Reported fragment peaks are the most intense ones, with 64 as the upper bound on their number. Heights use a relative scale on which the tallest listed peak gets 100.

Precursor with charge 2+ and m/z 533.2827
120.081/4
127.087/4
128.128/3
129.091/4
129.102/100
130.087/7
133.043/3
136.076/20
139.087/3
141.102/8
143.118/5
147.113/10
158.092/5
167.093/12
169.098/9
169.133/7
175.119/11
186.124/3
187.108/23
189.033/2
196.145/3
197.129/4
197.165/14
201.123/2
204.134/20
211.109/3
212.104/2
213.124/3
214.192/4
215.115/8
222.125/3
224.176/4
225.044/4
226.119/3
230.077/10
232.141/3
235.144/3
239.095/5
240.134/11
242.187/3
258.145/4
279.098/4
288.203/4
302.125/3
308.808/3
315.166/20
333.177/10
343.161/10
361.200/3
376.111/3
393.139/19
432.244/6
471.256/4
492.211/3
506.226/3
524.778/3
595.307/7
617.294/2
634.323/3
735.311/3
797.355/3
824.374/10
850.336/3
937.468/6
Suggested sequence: KINDYVEK(cam)
P(correct): 0.45
Alternative assignments: KINDYVE(cam)K - 0.30
The fragments leave the site open.
Annotation (first sequence): imm(Y) at 136.076, y1-H2O at 186.124, y1-NH3 at 187.108, y1 at 204.134, a2 at 214.192, b2-H2O at 224.176, b2 at 242.187, y2-H2O at 315.166, y2 at 333.177, internal IND at 343.161, internal NDY at 393.139, y3 at 432.244, b4 at 471.256, internal NDYV at 492.211, internal INDY at 506.226, precursor-NH3++ at 524.778, y4 at 595.307, b5-NH3 at 617.294, b5 at 634.323, y6 at 824.374, y7 at 937.468

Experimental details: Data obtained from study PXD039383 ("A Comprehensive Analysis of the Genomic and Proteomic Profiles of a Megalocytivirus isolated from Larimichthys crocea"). The sample derives from Megalocytivirus sp. Recorded for this sample: strain: FD201807; material: supernatant of virus-infected cells; genome: OQ475017. Digestion was done with trypsin. MS2 spectra: HCD, acquired on Q Exactive HF.